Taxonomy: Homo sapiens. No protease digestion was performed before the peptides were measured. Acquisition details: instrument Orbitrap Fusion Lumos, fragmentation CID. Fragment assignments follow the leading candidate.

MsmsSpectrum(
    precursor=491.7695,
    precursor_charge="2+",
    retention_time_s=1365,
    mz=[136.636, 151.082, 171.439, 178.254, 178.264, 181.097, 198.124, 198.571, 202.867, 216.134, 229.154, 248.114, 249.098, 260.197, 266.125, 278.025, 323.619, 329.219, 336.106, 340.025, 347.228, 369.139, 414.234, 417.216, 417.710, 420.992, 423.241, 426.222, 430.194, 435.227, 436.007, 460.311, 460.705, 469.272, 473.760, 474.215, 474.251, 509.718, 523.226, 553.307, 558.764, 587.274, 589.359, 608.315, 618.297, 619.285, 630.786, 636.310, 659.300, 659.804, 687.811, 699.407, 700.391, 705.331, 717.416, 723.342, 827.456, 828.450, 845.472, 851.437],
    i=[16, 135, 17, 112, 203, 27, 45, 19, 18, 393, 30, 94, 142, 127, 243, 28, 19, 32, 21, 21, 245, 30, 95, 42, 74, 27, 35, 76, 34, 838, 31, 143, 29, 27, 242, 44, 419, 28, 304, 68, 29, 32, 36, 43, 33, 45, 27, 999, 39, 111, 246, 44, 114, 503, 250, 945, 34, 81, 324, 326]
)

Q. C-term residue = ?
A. Leucine or isoleucine, symbol L/I.

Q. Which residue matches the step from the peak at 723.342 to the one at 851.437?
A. Peak-to-peak difference 128.095; matches lysine (K), residue mass 128.095.

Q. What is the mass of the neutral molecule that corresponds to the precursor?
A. 981.524 Da, the result of (m/z minus 1.00728) times 2.

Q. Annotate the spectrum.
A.
198.124,SK-H2O internal
216.134,SK internal
248.114,b2-H2O
249.098,b2-NH3
260.197,y2
266.125,b2
329.219,y3-H2O
347.228,y3
414.234,y7-H2O^2+
417.216,b7-H2O^2+
417.710,b7-NH3^2+
423.241,y7^2+
426.222,b7^2+
460.311,y4
523.226,b4
589.359,y5
608.315,a5
618.297,b5-H2O
619.285,b5-NH3
636.310,b5
699.407,y6-H2O
700.391,y6-NH3
705.331,b6-H2O
717.416,y6
723.342,b6
827.456,y7-H2O
828.450,y7-NH3
845.472,y7
851.437,b7

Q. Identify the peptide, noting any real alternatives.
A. HQQEISKI (99%)

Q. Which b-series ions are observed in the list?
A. b2, b4, b5, b6 and b7.

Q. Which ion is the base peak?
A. You are looking at b5 at m/z 636.310, which corresponds to the first 5 residues (HQQEI), charge 1+.